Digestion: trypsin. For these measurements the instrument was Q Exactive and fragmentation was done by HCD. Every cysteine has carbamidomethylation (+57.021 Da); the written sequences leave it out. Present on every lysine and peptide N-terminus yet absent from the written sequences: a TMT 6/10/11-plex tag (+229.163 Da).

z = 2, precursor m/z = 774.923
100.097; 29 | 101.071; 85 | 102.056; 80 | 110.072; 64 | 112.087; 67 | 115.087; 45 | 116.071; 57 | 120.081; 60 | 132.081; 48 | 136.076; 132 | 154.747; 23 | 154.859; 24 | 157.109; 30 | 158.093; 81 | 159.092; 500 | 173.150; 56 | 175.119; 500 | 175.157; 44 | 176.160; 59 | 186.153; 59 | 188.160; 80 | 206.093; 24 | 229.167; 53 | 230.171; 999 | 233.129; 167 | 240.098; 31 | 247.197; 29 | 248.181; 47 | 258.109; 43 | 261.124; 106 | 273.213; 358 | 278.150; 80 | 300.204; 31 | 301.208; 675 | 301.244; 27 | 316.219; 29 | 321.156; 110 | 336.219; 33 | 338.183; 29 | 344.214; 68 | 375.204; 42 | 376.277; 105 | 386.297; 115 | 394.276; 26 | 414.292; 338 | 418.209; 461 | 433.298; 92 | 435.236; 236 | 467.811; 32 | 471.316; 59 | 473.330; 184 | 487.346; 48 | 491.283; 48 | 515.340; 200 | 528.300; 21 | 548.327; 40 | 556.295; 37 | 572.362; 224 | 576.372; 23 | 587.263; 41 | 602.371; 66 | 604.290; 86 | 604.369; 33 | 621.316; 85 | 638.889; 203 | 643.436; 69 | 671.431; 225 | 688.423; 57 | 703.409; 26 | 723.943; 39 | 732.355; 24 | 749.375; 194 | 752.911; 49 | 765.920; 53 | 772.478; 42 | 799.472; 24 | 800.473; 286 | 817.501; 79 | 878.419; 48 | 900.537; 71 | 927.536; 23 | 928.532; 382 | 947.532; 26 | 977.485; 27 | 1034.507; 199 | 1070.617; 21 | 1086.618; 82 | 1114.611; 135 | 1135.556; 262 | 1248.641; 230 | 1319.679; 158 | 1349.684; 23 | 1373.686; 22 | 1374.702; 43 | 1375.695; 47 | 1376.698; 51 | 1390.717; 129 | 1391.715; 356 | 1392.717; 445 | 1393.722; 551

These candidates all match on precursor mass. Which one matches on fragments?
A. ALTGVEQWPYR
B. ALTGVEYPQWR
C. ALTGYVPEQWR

A. Matched ions (b and y): 18 for A, 14 for B and 10 for C.

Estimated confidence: very high, 99%
Assigned peaks: 230.171: cleaved tag, 301.208: b1, 175.119: y1, 159.092: imm(W), 418.209: y3-NH3, 928.532: b7, 273.213: a1, 414.292: b2, 800.473: b6, 1135.556: y9, 435.236: y3, 1248.641: y10, 671.431: b5, 572.362: b4, 515.340: b3, 1034.507: y8, 749.375: y5, 233.129: internal PY-CO, 1114.611: b8, 136.076: imm(Y), 386.297: a2, 321.156: y2-NH3, 261.124: internal PY, 604.290: y4-NH3, 101.071: imm(Q), 621.316: y4, 1086.618: a8, 158.093: y1-NH3, 102.056: imm(E), 900.537: a7, 643.436: a5, 112.087: imm(R-NH3), 765.920: prec-H2O 2+, 878.419: y6, 487.346: a3, 258.109: internal EQ, 772.478: a6, 240.098: internal EQ-H2O, 157.109: y1-H2O, 338.183: y2, 977.485: y7, 732.355: y5-NH3